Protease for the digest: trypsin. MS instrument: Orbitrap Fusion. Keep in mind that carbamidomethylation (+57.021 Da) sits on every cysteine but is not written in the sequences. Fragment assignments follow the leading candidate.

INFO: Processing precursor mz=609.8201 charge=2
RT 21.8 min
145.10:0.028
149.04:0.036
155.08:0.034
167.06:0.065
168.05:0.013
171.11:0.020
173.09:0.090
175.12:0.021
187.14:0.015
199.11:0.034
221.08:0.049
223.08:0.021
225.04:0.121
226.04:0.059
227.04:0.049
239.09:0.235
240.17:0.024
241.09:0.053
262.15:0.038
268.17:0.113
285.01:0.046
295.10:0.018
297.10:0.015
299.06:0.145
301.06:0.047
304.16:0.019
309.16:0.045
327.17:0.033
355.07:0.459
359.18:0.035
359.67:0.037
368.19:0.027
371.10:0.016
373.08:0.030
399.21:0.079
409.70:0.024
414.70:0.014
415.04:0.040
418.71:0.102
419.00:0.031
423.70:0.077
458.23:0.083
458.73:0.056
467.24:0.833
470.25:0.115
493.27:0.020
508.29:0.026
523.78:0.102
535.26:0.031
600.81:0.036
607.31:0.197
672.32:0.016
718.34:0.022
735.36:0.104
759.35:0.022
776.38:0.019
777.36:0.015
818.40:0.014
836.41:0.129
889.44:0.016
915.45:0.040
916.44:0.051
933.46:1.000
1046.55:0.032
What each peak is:
* 175.12 = y1
* 262.15 = y2
* 399.21 = y3
* 470.25 = y4
* 607.31 = y5
* 304.16 = y5++
* 735.36 = y6
* 368.19 = y6++
* 836.41 = y7
* 418.71 = y7++
* 933.46 = y8
* 467.24 = y8++
* 1046.55 = y9
* 523.78 = y9++
* 173.09 = b2
* 718.34 = y6-NH3
* 359.18 = y6-H2O++
* 359.67 = y6-NH3++
* 818.40 = y7-H2O
* 409.70 = y7-H2O++
* 915.45 = y8-H2O
* 916.44 = y8-NH3
* 458.23 = y8-H2O++
* 458.73 = y8-NH3++
* 155.08 = b2-H2O
* 268.17 = b3-H2O
* 145.10 = a2
* 600.81 = precursor-H2O++
* 171.11 = internal PT-CO
* 199.11 = internal PT
* 309.16 = internal PTQ-H2O
* 327.17 = internal PTQ
* 535.26 = internal PTQHA
* 672.32 = internal PTQHAH
Peptide matches:
- ATIPTQHAHSR [99%]
PTMs: none; Calculated monoisotopic mass: 1217.6265 Da; Matched intensity: 67%; Precursor neutral mass: 1217.626 Da